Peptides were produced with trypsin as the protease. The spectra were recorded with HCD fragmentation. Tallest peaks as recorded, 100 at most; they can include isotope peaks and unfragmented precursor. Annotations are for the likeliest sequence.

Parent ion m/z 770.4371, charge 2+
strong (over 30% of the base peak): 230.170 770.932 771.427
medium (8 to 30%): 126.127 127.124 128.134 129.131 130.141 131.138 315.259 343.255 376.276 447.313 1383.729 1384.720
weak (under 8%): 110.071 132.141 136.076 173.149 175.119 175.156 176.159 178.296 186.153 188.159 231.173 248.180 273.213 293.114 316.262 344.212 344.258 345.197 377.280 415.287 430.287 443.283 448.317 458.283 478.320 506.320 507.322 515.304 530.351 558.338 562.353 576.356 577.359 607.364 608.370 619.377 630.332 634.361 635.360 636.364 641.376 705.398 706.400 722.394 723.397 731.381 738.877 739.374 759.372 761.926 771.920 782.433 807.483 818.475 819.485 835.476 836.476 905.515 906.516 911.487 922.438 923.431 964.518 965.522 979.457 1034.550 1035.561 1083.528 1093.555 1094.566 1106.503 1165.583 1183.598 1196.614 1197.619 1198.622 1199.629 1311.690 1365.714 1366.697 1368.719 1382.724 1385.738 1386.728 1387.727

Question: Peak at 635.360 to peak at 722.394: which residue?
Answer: That is a gap of 87.034, so it matches serine (S) (residue mass 87.032).

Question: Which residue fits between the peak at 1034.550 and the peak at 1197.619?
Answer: The step is 163.069; tyrosine (Y) has residue mass 163.063 and matches it.

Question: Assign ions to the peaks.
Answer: reporter ion 126.127, reporter ion 127.124, reporter ion 128.134, reporter ion 129.131, reporter ion 130.141, reporter ion 131.138, reporter ion M+1 132.141, immonium Y 136.076, intact tag 230.170, intact tag M+1 231.173, a1 315.259, a1 M+1 316.262, b1 343.255, b1 M+1 344.258, y1 376.276, y1 M+1 377.280, y2-NH3 430.287, y2 447.313, y2 M+1 448.317, a2 478.320, b2 506.320, b2 M+1 507.322, y3 576.356, y3 M+1 577.359, a3 607.364, b3 635.360, b3 M+1 636.364, y4 705.398, y4 M+1 706.400, b4 722.394, b4 M+1 723.397, precursor-NH3 2+ 761.926, a5 807.483, y5 818.475, y5 M+1 819.485, b5 835.476, y6 905.515, b6 964.518, y7 1034.550, b7 1093.555, y8 1197.619

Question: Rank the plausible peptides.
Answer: [TMT6plex]-IYESIEEAK[TMT6plex]
Probability correct: 0.99
Further peaks fit a co-eluting peptide: [TMT6plex]-DLGDEYGWK[TMT6plex] (2+, m/z 770.91): b2 458.283, b3 515.304, y2 562.353, y3 619.377, b4 630.332, b5 759.372, y5 911.487, b6 922.438, b7 979.457, y7 1083.528, y8 1196.614